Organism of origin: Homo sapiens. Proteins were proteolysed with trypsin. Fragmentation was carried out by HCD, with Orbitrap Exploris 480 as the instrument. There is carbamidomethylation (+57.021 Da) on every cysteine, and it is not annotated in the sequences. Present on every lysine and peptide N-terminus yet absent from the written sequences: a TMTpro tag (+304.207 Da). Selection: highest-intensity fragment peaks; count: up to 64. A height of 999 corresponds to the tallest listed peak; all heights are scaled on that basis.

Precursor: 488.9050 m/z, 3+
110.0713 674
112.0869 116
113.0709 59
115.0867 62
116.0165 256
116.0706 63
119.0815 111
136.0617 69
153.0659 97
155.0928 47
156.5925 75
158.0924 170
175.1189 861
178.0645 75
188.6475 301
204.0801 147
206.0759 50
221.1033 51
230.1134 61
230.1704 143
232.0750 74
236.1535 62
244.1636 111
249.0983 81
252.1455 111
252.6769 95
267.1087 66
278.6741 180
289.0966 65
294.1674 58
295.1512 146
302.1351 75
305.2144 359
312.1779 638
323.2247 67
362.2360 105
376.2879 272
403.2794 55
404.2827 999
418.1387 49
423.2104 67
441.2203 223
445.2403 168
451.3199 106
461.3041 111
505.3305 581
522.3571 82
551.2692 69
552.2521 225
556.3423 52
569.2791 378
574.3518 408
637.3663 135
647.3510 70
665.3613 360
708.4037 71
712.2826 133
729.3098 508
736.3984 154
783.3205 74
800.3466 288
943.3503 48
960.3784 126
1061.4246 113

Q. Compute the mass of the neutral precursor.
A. 1463.693 Da, i.e. (m/z − 1.00728) × 3.

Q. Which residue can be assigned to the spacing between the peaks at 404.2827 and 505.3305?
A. A gap of 101.0478 fits threonine (T), residue mass 101.0477.

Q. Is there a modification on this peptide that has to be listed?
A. No modification to report.

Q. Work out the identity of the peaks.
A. 175.12 [y1 +R], 312.18 [y2 +H], 156.59 [y2++], 441.22 [y3 +E], 569.28 [y4 +Q], 729.31 [y5 +C], 800.35 [y6 +A], 960.38 [y7 +C], 1061.42 [y8 +T], 404.28 [b1 +V], 505.33 [b2 +T], 665.36 [b3 +C], 736.40 [b4 +A], 158.09 [y1-NH3], 294.17 [y2-H2O], 295.15 [y2-NH3], 423.21 [y3-H2O], 551.27 [y4-H2O], 552.25 [y4-NH3], 712.28 [y5-NH3], 783.32 [y6-NH3], 943.35 [y7-NH3], 647.35 [b3-H2O], 376.29 [a1], 637.37 [a3], 708.40 [a4], 204.08 [CA-CO internal], 232.08 [CA internal], 249.10 [EH-H2O internal], 267.11 [EH internal], 289.10 [CQ internal], 418.14 [CQE internal], 110.07 [immonium H], 112.09 [immonium R-NH3], 305.21 [cleaved tag]

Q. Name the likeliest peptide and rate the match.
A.
#1 VTCACQEHR (near certain)

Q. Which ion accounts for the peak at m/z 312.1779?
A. m/z 312.1779 represents y2, namely the last 2 residues (HR), charge 1+.

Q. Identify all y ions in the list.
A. y1, y2, y3, y4, y5, y6, y7 and y8.

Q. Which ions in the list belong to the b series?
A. b1, b2, b3 and b4.

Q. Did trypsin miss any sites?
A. No missed sites.